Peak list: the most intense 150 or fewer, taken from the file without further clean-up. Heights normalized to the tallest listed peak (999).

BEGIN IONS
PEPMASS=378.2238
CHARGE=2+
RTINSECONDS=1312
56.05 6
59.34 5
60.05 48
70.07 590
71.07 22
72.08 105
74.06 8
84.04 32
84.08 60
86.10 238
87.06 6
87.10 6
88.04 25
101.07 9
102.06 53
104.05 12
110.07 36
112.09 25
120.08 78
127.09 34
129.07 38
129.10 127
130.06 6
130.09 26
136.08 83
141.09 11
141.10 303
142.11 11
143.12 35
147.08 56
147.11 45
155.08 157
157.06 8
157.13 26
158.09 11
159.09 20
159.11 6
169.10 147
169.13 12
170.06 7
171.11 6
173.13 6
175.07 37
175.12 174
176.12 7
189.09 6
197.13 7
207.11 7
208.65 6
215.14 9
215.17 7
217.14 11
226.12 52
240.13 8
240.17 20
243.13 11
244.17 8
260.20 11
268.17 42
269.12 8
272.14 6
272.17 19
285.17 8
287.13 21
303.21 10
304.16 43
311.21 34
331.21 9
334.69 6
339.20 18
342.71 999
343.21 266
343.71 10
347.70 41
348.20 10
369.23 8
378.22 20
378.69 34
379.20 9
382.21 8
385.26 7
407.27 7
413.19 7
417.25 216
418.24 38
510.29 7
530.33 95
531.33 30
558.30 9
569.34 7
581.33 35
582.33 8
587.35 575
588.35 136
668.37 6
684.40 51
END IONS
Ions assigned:
175.12 → y1 +R
304.16 → y2 +E
417.25 → y3 +L
530.33 → y4 +I
587.35 → y5 +G
684.40 → y6 +P
342.71 → y6(2+)
169.10 → b2 +AP
226.12 → b3 +G
339.20 → b4 +I
581.33 → b6 +LE
158.09 → y1-17
287.13 → y2-17
569.34 → y5-18
285.17 → y5-18(2+)
141.10 → a2
311.21 → a4
127.09 → int(PG-28)
143.12 → int(GI-28)
155.08 → int(PG)
171.11 → int(GI)
243.13 → int(LE)
268.17 → int(PGI)
510.29 → int(PGILE)
70.07 → imm(P)
84.04 → imm(E-18)
86.10 → imm(L/I)
102.06 → imm(E)
112.09 → imm(R-17)
71.07 → imm(P) M+1
87.10 → imm(L/I) M+1
142.11 → a2 M+1
176.12 → y1 M+1
343.21 → y6(2+) M+1
343.71 → y6(2+) M+2
531.33 → y4 M+1
582.33 → b6 M+1
588.35 → y5 M+1
Proposed sequence: APGILER
How sure: possible, 50%
Other possibilities: APGIIER [possible, 50%]
Mass alone cannot separate the I and L versions.
Observed mass: 754.433 Da

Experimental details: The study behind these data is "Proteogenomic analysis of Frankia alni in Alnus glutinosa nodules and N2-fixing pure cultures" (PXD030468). Sample conditions: organism: Frankia alni; strain: ACN14a. Proteins were cut into peptides with trypsin. The measurements were made on Q Exactive HF.